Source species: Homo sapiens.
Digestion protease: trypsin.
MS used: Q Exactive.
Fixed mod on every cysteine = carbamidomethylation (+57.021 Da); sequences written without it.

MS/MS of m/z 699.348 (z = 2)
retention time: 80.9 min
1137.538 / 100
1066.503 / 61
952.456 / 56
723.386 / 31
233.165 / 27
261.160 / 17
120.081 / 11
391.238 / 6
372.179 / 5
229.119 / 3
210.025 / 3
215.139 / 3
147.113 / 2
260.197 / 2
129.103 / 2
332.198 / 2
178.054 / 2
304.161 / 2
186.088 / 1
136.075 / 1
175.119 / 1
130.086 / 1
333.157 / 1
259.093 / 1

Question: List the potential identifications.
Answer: FLANGGDGFQMIK (very high)

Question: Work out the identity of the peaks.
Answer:
120.081	immonium F
129.103	y1-H2O
130.086	y1-NH3
147.113	y1
186.088	int(AN)
233.165	a2
260.197	y2
261.160	b2
332.198	b3
333.157	int(GFQ)
391.238	y3
723.386	y6
952.456	y9
1066.503	y10
1137.538	y11